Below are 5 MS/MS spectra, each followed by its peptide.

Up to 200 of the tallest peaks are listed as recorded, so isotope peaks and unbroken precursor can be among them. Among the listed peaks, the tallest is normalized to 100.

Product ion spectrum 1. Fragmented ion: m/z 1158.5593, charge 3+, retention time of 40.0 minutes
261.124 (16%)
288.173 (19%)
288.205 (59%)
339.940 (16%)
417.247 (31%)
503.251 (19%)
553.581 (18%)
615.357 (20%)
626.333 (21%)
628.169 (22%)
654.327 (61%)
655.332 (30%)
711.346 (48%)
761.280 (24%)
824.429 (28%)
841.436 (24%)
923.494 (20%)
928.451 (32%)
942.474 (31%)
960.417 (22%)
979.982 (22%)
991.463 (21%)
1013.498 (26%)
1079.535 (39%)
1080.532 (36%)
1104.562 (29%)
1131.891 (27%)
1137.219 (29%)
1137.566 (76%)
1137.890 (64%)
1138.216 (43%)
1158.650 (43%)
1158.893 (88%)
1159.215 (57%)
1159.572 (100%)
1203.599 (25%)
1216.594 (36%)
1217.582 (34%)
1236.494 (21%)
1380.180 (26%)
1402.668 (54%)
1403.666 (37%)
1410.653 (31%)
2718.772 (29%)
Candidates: {"YPIEHGIITNWDDM[+15.9949]EKIWHHTFYNELR": "90%"}
Peaks accounted for: y2 = 288.21, y3 = 417.25, y6 = 841.44, y7 = 942.47, y8 = 1079.54, y9 = 1216.59, y10 = 1402.67, b2 = 261.12, b4 = 503.25, b8 = 923.49, y21-H2O++ = 1380.18, b11-NH3++ = 654.33, b12-H2O++ = 711.35, precursor-CH4SO+++ = 1137.22, y8 M+1 = 1080.53, y10 M+1 = 1403.67

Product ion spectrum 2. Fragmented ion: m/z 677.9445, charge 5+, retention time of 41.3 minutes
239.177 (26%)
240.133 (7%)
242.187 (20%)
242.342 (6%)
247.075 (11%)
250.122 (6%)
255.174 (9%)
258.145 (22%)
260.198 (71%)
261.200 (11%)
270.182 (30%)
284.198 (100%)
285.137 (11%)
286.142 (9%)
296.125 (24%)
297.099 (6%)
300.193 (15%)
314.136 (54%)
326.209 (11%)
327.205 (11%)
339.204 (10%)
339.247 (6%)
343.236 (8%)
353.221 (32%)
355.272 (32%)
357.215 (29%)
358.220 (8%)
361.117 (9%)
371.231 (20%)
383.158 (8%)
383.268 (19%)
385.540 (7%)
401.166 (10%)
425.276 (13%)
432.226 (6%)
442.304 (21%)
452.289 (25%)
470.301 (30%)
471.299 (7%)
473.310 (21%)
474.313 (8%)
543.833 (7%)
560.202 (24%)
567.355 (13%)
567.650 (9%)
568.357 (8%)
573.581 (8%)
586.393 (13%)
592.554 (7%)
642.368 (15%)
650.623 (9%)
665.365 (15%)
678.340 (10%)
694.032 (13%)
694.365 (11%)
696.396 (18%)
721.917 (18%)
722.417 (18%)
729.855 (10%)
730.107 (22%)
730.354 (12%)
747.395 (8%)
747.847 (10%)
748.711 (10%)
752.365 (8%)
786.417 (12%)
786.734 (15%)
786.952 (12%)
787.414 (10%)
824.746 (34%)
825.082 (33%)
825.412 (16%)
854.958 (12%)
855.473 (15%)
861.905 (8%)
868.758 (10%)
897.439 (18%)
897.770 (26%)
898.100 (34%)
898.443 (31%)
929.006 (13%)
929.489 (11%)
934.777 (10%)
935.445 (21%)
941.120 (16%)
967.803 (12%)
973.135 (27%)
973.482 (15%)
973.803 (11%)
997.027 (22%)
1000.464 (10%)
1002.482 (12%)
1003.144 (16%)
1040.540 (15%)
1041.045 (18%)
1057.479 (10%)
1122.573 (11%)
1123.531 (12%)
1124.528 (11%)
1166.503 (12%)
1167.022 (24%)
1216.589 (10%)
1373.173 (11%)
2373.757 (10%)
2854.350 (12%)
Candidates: {"LGLVSPESMDNYSHFHELRVTEEEINVLK": "99%"}
Peaks accounted for: y2 = 260.20, y4 = 473.31, y5 = 586.39, y11++ = 665.37, y12++ = 721.92, y14++ = 854.96, y16++ = 997.03, y17++ = 1040.54, y17+++ = 694.03, y19+++ = 786.42, y20+++ = 824.75, y22+++ = 897.44, b3 = 284.20, b4 = 383.27, b5 = 470.30, b6 = 567.36, b7 = 696.40, y2-H2O = 242.19, b5-H2O = 452.29, a4 = 355.27, a5 = 442.30, int. GLV = 270.18, int. SPE-H2O = 296.13, int. LVS = 300.19, int. SPE = 314.14, int. INV = 327.21, int. GLVS = 357.22, int. MDN = 361.12, int. SPES = 401.17, int. PESMD = 560.20, y2 M+1 = 261.20, int. GLVS M+1 = 358.22, y4 M+1 = 474.31, b6 M+1 = 568.36, y17+++ M+1 = 694.37, y12++ M+1 = 722.42, y20+++ M+1 = 825.08, y20+++ M+2 = 825.41, y22+++ M+1 = 897.77, y22+++ M+2 = 898.10, y17++ M+1 = 1041.05

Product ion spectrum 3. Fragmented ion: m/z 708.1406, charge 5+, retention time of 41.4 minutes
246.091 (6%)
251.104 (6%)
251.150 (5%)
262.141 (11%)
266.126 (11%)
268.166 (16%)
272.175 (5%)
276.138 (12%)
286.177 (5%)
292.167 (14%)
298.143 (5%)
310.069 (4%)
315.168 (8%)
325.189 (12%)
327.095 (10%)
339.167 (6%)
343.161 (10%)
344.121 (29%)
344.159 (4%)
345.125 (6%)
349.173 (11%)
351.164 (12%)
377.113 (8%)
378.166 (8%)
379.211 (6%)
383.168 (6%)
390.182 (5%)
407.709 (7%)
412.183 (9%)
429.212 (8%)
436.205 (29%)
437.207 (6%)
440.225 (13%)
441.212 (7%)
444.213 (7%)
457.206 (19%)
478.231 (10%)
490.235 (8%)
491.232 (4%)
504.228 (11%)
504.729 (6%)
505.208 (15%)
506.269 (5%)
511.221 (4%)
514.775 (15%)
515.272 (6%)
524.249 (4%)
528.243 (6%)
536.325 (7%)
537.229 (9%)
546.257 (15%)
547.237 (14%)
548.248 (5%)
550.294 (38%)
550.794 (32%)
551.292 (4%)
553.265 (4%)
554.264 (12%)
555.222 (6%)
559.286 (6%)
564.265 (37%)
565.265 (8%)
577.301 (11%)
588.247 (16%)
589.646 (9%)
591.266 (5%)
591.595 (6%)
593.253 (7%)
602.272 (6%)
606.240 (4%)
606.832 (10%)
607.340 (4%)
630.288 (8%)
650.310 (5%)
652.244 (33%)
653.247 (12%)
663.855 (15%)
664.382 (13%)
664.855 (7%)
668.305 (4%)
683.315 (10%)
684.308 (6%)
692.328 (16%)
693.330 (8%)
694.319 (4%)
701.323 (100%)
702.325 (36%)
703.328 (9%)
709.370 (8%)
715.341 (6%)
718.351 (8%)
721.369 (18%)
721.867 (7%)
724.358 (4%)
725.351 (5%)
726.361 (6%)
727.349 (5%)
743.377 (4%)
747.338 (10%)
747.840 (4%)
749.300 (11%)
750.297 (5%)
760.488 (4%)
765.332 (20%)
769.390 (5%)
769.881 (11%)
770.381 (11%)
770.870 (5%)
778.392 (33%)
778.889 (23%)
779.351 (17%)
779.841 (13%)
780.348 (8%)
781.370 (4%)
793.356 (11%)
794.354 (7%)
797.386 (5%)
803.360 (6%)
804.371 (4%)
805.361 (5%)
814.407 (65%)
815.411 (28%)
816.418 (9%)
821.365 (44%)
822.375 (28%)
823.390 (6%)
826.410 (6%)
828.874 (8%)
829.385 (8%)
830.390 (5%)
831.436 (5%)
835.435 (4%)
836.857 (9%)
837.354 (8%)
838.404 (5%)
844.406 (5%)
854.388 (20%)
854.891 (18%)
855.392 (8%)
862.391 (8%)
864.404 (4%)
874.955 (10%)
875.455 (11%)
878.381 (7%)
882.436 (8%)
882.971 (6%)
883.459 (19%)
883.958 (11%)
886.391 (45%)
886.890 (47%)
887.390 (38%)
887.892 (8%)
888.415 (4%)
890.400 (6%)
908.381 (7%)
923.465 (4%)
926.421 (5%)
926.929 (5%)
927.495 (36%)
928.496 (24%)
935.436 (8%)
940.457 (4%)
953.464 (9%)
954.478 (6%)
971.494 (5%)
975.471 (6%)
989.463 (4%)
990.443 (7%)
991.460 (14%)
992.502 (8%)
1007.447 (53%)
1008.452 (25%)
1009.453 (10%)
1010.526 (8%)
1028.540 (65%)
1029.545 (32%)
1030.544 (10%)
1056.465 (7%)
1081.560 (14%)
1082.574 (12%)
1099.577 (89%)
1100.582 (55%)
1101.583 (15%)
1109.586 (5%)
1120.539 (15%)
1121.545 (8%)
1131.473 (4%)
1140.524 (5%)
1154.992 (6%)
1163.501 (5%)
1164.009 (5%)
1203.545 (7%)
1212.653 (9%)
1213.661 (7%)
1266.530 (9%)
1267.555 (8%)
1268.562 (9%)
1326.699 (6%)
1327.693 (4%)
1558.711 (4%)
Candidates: {"VDYKADEWLM[+15.9949]KNM[+15.9949]DPLNDNIATLLHQSSDK": "99%"}
Peaks accounted for: y2 = 262.14, y3 = 349.17, y4 = 436.21, y5 = 564.27, y6 = 701.32, y6++ = 351.16, y7 = 814.41, y7++ = 407.71, y8 = 927.50, y9 = 1028.54, y9++ = 514.78, y10 = 1099.58, y10++ = 550.29, y11 = 1212.65, y11++ = 606.83, y12 = 1326.70, y12++ = 663.86, y13++ = 721.37, y14++ = 778.39, y16++ = 883.46, b3 = 378.17, b4 = 506.27, b5 = 577.30, b6 = 692.33, b7 = 821.37, b8 = 1007.45, b8++ = 504.23, b9 = 1120.54, b10 = 1267.56, b13++ = 828.87, b14++ = 886.39, b14+++ = 591.27, b16++ = 991.46, y5-H2O = 546.26, y5-NH3 = 547.24, y6-H2O = 683.32, y7-NH3 = 797.39, y9-H2O = 1010.53, y10-H2O = 1081.56, y14-H2O++ = 769.39, y14-NH3++ = 769.88, y15-NH3++ = 826.41, y16-NH3++ = 874.96, b5-H2O = 559.29, b7-H2O = 803.36, int. LH = 251.15, int. HQ = 266.13, int. IAT-H2O = 268.17, int. M[+15.9949]K = 276.14, int. IAT = 286.18, int. YK = 292.17, int. KAD = 315.17, int. PLN = 325.19, int. LND = 343.16, int. NDN = 344.12, int. NM[+15.9949]D = 377.11, int. LHQ = 379.21, int. M[+15.9949]KN = 390.18, int. EWL = 429.21, int. KADE = 444.21, int. LNDN = 457.21, int. DYKA = 478.23, int. KNM[+15.9949]D = 505.21, int. NDN M+1 = 345.13, y4 M+1 = 437.21, b8++ M+1 = 504.73, y9++ M+1 = 515.27, y10++ M+1 = 550.79, y10++ M+2 = 551.29, y5 M+1 = 565.27, b14+++ M+1 = 591.60, y11++ M+1 = 607.34, b6 M+1 = 693.33, y6 M+1 = 702.33, y6 M+2 = 703.33, y13++ M+1 = 721.87, y14-NH3++ M+1 = 770.38, y14++ M+1 = 778.89, y7 M+1 = 815.41, y7 M+2 = 816.42, b7 M+1 = 822.38, y16-NH3++ M+1 = 875.46, y16++ M+1 = 883.96, b14++ M+1 = 886.89, b14++ M+2 = 887.39, b14++ M+3 = 887.89, y8 M+1 = 928.50, b8 M+1 = 1008.45, b8 M+2 = 1009.45, y9 M+1 = 1029.55, y9 M+2 = 1030.54, y10 M+1 = 1100.58, y10 M+2 = 1101.58, b9 M+1 = 1121.55, y11 M+1 = 1213.66, b10 M+1 = 1268.56, y12 M+1 = 1327.69

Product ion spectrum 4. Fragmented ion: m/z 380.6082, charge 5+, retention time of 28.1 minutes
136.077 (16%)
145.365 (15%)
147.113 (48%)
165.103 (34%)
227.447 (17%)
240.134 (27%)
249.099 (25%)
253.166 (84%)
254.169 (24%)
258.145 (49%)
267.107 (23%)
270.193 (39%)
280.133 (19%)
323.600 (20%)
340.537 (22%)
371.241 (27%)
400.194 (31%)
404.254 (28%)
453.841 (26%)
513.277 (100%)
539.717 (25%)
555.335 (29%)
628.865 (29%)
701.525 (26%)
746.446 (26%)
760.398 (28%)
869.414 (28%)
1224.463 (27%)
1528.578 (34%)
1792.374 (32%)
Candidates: {"LRENVFQEHQTLKEK": "90%"}
Peaks accounted for: y1 = 147.11, y3 = 404.25, y6 = 746.45, b2 = 270.19, b4 = 513.28, y2-H2O = 258.15, b2-NH3 = 253.17, a3 = 371.24, int. REN = 400.19, b2-NH3 M+1 = 254.17

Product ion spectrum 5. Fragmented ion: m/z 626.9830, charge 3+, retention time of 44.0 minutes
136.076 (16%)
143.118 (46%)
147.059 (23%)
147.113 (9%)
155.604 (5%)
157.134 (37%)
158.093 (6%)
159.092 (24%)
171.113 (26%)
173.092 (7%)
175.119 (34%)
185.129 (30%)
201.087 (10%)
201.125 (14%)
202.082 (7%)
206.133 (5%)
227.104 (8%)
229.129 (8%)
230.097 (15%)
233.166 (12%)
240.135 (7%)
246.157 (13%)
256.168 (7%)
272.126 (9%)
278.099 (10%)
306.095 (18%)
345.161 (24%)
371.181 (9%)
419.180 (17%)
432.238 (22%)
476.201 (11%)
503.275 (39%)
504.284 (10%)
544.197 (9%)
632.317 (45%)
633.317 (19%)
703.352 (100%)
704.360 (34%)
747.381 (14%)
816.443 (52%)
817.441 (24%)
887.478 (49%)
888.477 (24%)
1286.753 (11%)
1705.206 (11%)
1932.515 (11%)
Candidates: {"AVC[+71.0371]MLSNTTAIAEAWAR": "99%"}
Peaks accounted for: y1 = 175.12, y2 = 246.16, y3 = 432.24, y4 = 503.28, y5 = 632.32, y6 = 703.35, y7 = 816.44, y8 = 887.48, b2 = 171.11, b3 = 345.16, b4 = 476.20, y1-NH3 = 158.09, y2-NH3 = 229.13, a2 = 143.12, int. AI-CO = 157.13, int. TA = 173.09, int. AI = 185.13, int. AE = 201.09, int. LS = 201.13, int. SN = 202.08, int. AIA = 256.17, int. AEA = 272.13, int. C[+71.0371]M-CO = 278.10, int. C[+71.0371]M = 306.10, int. C[+71.0371]ML = 419.18, imm. W = 159.09, y5 M+1 = 633.32, y6 M+1 = 704.36, y7 M+1 = 817.44, y8 M+1 = 888.48

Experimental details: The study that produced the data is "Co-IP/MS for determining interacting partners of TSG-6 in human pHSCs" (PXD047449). The origin of the sample is Homo sapiens. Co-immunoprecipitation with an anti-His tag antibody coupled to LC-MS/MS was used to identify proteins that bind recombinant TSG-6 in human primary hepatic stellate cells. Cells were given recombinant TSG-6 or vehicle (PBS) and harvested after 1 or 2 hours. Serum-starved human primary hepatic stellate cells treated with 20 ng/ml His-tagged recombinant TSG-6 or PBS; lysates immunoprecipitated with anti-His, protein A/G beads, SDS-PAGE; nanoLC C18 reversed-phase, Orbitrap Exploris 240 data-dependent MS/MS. For digestion, trypsin was used. The peptide ions were fragmented by HCD.